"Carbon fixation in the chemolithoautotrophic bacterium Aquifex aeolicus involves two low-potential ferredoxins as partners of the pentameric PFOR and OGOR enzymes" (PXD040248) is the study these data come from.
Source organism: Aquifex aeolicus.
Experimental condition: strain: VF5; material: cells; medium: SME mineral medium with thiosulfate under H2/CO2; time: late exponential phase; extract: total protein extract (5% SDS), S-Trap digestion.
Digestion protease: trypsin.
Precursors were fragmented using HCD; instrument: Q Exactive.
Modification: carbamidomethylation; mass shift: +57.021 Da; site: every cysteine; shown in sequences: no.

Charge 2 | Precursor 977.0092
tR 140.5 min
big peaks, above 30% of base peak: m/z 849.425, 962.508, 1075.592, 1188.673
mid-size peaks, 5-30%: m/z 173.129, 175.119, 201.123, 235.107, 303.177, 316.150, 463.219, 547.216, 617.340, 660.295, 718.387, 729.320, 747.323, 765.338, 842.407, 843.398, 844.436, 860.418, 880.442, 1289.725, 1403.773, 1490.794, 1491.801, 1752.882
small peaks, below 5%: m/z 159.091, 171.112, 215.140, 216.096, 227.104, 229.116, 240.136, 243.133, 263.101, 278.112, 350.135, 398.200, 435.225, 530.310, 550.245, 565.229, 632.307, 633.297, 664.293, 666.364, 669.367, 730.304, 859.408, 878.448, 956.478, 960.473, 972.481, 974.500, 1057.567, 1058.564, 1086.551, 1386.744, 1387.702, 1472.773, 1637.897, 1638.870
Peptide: TVDFSNTIIIMTSNLGAR (almost certain)
Mods: none
Formula: C84H141N23O28S
Calculated mass: 1952.0037 Da
Precursor mass error: +0.1 ppm
Share of listed intensity explained: 80%
Cleavages seen: 14 of 17
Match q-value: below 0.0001
From protein: ATP-dependent Clp protease (clpC, O67325)
Location: 639-656
Observed mass: 1952.004 Da
Residues the ladder does not order: T1-V2, N14-L15, G16-A17
Assigned peaks:
- internal LG, 171.112
- a(2), 173.129
- y(1), 175.119
- b(2), 201.123
- internal TI, 215.140
- internal NT, 216.096
- internal FS, 235.107
- internal DF, 263.101
- y(3), 303.177
- b(3), 316.150
- internal DFS, 350.135
- a(4), 435.225
- b(4), 463.219
- y(5), 530.310
- b(5), 550.245
- y(6), 617.340
- b(6), 664.293
- y(7), 718.387
- b(7)-18, 747.323
- b(7), 765.338
- y(8), 849.425
- b(8)-18, 860.418
- y(9), 962.508
- y(10)-17, 1058.564
- y(10), 1075.592
- y(11), 1188.673
- y(12), 1289.725
- y(13)-17, 1386.744
- y(13), 1403.773
- y(14)-18, 1472.773
- y(14), 1490.794
- y(14) iso1, 1491.801
- y(16), 1752.882